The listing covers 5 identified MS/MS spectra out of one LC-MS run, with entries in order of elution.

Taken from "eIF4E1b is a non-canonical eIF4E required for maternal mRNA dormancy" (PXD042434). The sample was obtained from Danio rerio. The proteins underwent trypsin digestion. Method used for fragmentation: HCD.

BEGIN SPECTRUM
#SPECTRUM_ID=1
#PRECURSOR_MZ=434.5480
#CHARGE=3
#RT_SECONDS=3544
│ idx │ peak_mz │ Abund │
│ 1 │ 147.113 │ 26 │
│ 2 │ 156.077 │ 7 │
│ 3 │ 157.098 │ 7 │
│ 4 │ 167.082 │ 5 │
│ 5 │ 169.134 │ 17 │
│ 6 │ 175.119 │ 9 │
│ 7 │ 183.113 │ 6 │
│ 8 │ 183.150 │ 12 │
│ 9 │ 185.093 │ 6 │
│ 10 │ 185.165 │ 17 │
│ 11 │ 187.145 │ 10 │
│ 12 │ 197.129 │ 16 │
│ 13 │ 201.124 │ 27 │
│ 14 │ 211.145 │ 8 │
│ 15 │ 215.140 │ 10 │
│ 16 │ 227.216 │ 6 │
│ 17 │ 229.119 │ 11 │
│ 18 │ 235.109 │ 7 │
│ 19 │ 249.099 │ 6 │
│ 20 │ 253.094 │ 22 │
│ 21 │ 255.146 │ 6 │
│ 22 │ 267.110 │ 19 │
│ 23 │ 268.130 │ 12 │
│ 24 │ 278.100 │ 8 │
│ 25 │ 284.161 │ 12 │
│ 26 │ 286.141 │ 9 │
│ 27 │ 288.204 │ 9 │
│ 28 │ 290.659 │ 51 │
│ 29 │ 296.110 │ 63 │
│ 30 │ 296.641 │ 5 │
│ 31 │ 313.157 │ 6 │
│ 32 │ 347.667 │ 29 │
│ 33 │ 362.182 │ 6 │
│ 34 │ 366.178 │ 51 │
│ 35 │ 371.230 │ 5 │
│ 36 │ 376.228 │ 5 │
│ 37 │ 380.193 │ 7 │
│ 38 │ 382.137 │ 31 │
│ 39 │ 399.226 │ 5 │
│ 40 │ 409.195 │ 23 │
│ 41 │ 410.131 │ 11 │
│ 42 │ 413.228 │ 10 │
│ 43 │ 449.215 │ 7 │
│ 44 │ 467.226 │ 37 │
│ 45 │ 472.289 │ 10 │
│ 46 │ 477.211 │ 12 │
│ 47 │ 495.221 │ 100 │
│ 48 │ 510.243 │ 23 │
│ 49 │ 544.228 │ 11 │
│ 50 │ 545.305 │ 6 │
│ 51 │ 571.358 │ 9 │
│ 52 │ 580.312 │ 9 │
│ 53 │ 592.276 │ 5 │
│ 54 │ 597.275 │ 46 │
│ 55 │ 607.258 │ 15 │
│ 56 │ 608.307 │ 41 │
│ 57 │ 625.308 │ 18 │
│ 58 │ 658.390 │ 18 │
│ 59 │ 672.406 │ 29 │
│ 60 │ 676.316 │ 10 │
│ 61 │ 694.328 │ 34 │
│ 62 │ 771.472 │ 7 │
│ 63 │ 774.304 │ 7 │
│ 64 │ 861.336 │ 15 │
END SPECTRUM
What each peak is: 147.113 is y1, 157.098 is internal PS-CO, 167.082 is internal PS-H2O, 183.150 is internal IP-CO, 185.093 is internal PS, 187.145 is internal TL-CO, 197.129 is internal TL-H2O, 201.124 is a2, 211.145 is internal IP, 215.140 is internal TL, 229.119 is b2, 249.099 is internal HE-H2O, 253.094 is internal DH, 267.110 is internal HE, 268.130 is internal PST-H2O, 278.100 is y2-H2O, 286.141 is internal PST, 296.110 is y2, 347.667 is y6++, 362.182 is internal HEI-H2O, 366.178 is b3, 380.193 is internal HEI, 382.137 is internal DHE, 399.226 is internal IPST, 409.195 is y3, 467.226 is a4, 477.211 is b4-H2O, 495.221 is b4, 510.243 is y4, 580.312 is a5, 597.275 is y5, 608.307 is b5, 676.316 is y6-H2O, 694.328 is y6
Peptide call: LDHEIPSTLC[+45.9877]K
Probability correct: 0.90

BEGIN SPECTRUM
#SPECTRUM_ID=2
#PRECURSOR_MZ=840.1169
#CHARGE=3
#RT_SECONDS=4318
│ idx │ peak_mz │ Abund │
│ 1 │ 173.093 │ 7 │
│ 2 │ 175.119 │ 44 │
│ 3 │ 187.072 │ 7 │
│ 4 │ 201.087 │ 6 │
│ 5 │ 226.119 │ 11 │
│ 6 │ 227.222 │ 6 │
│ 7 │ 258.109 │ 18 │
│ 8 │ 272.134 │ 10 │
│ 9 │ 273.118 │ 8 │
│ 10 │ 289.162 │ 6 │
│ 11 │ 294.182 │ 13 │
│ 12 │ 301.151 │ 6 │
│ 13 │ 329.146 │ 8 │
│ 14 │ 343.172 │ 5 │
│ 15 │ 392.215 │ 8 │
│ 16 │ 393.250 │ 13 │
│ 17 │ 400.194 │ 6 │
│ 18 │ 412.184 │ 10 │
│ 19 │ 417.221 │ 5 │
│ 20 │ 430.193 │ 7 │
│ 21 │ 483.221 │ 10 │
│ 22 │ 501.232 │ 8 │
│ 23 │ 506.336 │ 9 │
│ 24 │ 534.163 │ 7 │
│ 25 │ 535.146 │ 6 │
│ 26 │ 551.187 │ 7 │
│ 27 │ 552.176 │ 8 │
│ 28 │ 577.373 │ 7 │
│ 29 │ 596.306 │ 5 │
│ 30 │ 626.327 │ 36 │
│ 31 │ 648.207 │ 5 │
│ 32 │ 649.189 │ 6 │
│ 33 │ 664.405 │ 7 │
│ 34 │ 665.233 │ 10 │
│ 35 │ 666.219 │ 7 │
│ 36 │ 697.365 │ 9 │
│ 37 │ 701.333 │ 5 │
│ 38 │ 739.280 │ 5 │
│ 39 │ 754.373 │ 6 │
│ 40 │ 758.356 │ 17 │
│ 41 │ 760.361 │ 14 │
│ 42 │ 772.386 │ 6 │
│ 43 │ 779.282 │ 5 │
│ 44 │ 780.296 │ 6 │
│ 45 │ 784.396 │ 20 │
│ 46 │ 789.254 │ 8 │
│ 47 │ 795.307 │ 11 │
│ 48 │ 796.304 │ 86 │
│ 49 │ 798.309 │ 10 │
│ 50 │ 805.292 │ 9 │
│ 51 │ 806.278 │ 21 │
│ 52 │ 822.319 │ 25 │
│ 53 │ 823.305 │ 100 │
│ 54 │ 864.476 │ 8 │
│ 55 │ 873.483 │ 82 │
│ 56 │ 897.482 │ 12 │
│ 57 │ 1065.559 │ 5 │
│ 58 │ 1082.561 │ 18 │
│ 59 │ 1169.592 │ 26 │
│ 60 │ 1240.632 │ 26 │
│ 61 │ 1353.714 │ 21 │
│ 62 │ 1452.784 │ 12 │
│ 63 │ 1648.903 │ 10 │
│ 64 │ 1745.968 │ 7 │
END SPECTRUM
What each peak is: 173.093 is b2, 187.072 is internal GE, 201.087 is internal EA, 226.119 is b3-H2O, 258.109 is internal AGE, 273.118 is internal SGQ, 294.182 is internal PPV, 301.151 is b4, 329.146 is internal AGEA, 392.215 is y4, 393.250 is internal PPVV, 412.184 is b5-H2O, 430.193 is b5, 483.221 is b6-H2O, 501.232 is b6, 506.336 is internal PPVVL, 577.373 is internal PPVVLA, 596.306 is b7-H2O, 626.327 is y6, 697.365 is y7, 754.373 is b9-H2O, 772.386 is b9, 784.396 is y8, 864.476 is y18-H2O++, 873.483 is y18++, 897.482 is y9, 1065.559 is b12, 1082.561 is y11, 1169.592 is y12, 1240.632 is y13, 1353.714 is y14, 1452.784 is y15, 1648.903 is y17, 1745.968 is y18
Peptide call: ATAGEALGTPPVVLASGQLSAPHSGTK at M+1
Probability correct: 0.99
Molecular formula: C109H181N31O37 | Intensity explained: 50% | Bonds covered: 16 of 26 | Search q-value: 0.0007 | Order taken from the database: A1-T2, A3-G4, L7-T9, P11-V12, G17-Q18, P22-H23, S24-K27

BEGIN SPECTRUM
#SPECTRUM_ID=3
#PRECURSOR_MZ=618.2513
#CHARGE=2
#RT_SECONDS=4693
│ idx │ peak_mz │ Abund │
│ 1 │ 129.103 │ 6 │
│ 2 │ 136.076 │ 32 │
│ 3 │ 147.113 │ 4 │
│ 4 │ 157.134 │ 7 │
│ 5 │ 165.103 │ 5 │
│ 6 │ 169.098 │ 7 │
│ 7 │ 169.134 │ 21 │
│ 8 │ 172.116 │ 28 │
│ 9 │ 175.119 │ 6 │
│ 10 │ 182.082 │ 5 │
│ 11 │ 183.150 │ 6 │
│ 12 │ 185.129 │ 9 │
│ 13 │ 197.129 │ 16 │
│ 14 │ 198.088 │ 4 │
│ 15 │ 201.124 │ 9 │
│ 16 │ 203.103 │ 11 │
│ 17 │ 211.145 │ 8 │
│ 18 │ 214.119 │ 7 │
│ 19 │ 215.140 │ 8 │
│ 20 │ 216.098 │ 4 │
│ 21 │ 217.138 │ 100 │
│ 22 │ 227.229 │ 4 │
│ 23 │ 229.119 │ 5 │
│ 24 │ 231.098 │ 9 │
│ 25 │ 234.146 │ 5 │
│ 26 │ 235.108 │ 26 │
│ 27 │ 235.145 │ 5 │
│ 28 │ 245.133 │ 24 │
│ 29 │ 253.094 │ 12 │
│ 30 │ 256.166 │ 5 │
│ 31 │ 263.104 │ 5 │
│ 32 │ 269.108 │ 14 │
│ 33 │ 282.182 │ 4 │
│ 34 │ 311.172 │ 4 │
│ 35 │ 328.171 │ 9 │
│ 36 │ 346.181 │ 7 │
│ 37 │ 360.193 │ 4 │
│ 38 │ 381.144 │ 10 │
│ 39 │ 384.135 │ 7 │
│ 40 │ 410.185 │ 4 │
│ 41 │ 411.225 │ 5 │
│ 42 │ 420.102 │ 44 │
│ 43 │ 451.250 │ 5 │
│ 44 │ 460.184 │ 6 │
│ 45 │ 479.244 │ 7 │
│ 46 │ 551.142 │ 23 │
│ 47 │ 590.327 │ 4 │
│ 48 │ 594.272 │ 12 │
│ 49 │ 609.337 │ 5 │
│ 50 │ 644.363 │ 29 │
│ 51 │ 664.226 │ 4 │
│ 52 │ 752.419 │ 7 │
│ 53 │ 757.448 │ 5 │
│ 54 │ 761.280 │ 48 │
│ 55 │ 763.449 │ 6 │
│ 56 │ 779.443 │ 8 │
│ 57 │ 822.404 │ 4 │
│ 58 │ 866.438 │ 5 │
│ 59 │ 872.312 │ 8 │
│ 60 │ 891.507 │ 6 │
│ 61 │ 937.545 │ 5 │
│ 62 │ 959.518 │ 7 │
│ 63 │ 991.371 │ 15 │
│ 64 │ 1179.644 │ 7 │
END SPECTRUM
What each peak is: 217.138 is a2, 245.133 is b2, 328.171 is b3-H2O, 346.181 is b3, 381.144 is y6++, 384.135 is internal MHD, 420.102 is y3, 479.244 is internal PIMH, 551.142 is y4, 594.272 is internal PIMHD, 664.226 is y5, 761.280 is y6, 872.312 is y7-H2O, 991.371 is y8
Peptide call: MLTEPIMHDC[+45.9877]
Probability correct: 0.90

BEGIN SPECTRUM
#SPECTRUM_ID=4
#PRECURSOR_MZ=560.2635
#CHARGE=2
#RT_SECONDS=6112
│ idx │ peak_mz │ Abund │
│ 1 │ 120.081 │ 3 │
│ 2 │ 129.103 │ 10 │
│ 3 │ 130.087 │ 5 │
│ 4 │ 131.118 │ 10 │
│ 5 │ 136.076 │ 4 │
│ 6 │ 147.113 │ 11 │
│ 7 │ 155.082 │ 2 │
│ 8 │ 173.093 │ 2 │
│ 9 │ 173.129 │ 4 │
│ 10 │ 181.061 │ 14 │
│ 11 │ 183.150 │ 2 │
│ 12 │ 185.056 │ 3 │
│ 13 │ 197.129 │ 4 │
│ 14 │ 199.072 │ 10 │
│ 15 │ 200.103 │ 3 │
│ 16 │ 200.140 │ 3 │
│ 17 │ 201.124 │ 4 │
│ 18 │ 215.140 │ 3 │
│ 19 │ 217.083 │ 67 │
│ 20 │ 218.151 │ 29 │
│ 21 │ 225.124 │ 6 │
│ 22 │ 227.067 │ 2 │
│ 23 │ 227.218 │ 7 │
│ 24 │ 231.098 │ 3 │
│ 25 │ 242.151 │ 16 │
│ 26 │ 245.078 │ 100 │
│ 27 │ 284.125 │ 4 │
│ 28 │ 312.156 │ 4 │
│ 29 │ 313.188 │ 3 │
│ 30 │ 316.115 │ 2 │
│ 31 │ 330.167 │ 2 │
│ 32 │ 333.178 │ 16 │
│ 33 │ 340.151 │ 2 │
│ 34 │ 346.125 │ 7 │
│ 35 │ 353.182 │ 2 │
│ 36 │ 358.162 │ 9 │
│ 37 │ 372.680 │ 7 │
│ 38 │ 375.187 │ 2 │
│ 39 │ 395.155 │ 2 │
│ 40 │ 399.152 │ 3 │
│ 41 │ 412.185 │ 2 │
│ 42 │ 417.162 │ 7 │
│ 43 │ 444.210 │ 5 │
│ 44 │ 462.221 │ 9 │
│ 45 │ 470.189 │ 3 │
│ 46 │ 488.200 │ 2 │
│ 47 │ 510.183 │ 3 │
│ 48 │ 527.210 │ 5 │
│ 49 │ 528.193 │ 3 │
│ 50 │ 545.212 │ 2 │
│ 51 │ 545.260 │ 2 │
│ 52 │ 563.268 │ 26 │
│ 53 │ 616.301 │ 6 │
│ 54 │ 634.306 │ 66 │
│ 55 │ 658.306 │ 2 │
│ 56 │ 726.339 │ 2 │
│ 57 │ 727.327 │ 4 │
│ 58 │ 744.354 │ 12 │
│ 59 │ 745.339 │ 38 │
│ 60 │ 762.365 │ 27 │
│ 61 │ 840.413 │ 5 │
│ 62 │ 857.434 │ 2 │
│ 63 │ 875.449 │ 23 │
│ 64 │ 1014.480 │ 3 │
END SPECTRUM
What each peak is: 129.103 is y1-H2O, 130.087 is y1-NH3, 147.113 is y1, 155.082 is internal AT-H2O, 173.093 is internal AT, 200.103 is internal QA, 200.140 is y2-H2O, 201.124 is y2-NH3, 217.083 is a2, 218.151 is y2, 227.067 is b2-H2O, 231.098 is internal TE, 242.151 is internal LQ, 245.078 is b2, 313.188 is internal LQA, 316.115 is internal EDA, 330.167 is a3, 333.178 is y3, 340.151 is b3-H2O, 346.125 is internal TED, 358.162 is b3, 372.680 is y7-H2O++, 417.162 is internal ATED, 444.210 is y4-H2O, 462.221 is y4, 545.260 is y5-H2O, 563.268 is y5, 616.301 is y6-H2O, 634.306 is y6, 658.306 is b6, 744.354 is y7-H2O, 745.339 is y7-NH3, 762.365 is y7, 857.434 is y8-H2O, 875.449 is y8
Peptide call: DELQATEDAK
Probability correct: 0.99
Molecular formula: C45H74N12O21 | Mass error: +2.9 ppm | Intensity explained: 81% | Bonds covered: 8 of 9 | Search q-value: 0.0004 | Peptide ends: one end was not made by the enzyme | Order taken from the database: D1-E2

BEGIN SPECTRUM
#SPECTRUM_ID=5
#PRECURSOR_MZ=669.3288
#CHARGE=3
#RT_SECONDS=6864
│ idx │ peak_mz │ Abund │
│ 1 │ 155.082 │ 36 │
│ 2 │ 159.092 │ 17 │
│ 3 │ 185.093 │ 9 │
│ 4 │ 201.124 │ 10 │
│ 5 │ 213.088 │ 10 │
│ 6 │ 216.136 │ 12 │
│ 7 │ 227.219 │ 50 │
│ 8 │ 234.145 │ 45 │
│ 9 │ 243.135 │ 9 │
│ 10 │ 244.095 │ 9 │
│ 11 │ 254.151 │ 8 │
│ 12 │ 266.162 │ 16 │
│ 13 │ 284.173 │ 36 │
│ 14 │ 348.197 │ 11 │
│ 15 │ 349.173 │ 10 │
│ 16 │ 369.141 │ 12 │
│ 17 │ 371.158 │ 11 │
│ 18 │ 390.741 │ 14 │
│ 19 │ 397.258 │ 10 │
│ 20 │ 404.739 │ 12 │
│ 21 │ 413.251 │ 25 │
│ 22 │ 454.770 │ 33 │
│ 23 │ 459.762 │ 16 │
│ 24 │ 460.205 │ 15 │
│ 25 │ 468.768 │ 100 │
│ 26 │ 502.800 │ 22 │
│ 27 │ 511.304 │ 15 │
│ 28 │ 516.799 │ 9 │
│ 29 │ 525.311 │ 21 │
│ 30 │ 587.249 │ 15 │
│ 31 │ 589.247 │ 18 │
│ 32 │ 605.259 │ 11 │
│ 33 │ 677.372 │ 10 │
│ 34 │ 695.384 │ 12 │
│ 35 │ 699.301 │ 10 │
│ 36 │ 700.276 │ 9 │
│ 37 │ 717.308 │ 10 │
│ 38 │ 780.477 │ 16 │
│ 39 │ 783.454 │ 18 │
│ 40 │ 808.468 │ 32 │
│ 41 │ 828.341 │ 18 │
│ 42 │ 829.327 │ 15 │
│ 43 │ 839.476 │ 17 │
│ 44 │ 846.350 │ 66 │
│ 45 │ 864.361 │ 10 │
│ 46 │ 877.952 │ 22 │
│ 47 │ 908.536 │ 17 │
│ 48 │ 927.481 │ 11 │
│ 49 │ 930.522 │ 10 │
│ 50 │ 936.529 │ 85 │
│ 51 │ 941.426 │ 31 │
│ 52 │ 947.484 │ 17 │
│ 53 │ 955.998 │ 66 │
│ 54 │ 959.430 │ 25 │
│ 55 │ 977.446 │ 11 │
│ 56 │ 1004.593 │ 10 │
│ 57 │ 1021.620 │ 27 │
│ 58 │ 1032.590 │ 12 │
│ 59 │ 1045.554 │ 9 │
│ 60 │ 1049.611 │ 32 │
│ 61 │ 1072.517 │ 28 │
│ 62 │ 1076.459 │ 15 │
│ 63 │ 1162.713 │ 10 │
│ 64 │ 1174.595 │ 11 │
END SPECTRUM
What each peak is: 159.092 is immonium W, 185.093 is a2, 213.088 is b2, 266.162 is y2-H2O, 284.173 is y2, 371.158 is b4, 397.258 is y3, 587.249 is b6-H2O, 605.259 is b6, 783.454 is y6, 930.522 is y7, 1045.554 is y8, 1076.459 is b10, 1174.595 is y9
Peptide call: PDGTFSINEDFLSWIHK
Probability correct: 0.90
Molecular formula: C93H132N22O28 | Mass error: +3.2 ppm | Intensity explained: 15% | Bonds covered: 9 of 16 | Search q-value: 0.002 | Peptide ends: one end was not made by the enzyme | Order taken from the database: P1-D2, G3-T4, F5-S6, I7-N8, L12-W14, H16-K17